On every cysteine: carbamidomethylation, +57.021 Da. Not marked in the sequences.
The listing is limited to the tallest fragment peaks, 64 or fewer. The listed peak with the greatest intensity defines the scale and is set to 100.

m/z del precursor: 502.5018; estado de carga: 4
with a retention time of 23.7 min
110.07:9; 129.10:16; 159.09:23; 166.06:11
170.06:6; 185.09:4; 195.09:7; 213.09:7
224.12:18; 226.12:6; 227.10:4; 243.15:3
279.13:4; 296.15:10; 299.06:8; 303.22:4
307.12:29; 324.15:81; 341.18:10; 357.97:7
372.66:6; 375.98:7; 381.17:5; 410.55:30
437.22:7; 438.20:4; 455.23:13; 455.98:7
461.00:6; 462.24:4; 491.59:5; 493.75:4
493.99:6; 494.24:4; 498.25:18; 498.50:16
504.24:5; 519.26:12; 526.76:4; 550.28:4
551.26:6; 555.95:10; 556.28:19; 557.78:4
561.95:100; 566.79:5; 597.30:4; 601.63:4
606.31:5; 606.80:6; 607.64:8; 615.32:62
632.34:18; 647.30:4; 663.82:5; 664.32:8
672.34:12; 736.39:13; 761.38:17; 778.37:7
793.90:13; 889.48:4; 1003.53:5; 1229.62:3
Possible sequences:
- WHPDKNPENKEEAERK, almost certain
Formula: C86H131N27O29 | Monoisotopic mass: 2005.9606 Da | Precursor mass error: +8.7 ppm | Backbone bonds with an ion: 12 of 15 | Measured neutral mass: 2005.978 Da | Order taken from the database: E12-E14, R15-K16
Peaks accounted for: y14+++ = 561.95; b2 = 324.15; y10++ = 615.32; y10+++ = 410.55; immonium W = 159.09; y5 = 632.34; parent-NH3++++ = 498.25; y6 = 761.38; y1-H2O = 129.10; parent-NH3++++ iso1 = 498.50; y13++ = 793.90; y12++ = 736.39; PDKN internal = 455.23; y11++ = 672.34; a2 = 296.15; PDK internal = 341.18; immonium H = 110.07; y15+++ = 607.64; b5 = 664.32; y15++++ = 455.98; PD internal = 213.09; b6 = 778.37; y10-NH3++ = 606.80; y9++ = 566.79; y11-NH3++ = 663.82; y8 = 1003.53; y10-H2O++ = 606.31; b6-NH3++ = 381.17; b5-NH3 = 647.30; y2 = 303.22; PE internal = 227.10; y7 = 889.48; y9-H2O++ = 557.78; y8-NH3++ = 493.75; PD-CO internal = 185.09; y4-H2O++ = 243.15; y10 = 1229.62

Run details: The biological source of the sample is Homo sapiens. Proteins were digested with trypsin. Fragmentation mode: HCD.